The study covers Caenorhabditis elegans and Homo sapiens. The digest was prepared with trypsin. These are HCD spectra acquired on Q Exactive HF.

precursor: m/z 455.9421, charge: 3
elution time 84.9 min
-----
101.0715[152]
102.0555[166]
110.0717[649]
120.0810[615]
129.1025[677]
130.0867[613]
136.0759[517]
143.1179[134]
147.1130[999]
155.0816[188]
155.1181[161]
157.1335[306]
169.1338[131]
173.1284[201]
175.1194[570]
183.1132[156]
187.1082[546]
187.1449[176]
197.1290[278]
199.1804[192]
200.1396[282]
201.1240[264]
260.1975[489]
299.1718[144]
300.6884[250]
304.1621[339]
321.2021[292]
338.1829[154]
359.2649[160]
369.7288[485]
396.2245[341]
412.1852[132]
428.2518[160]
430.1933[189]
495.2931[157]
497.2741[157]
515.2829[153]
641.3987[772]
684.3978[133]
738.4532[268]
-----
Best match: LK(cm)QSLPPGIQVK
ID confidence: low
Observed mass: 1364.804 Da
Ions assigned: {"Q immonium": 101.0715, "y1-H2O": 129.1025, "y1-NH3": 130.0867, "y1": 147.1130, "int. GIQ": 299.1718, "y6++": 321.2021, "y7++": 369.7288, "int. PGIQ": 396.2245, "b3": 428.2518, "int. PGIQV": 495.2931, "b4-H2O": 497.2741, "b4": 515.2829, "y6": 641.3987, "y7": 738.4532}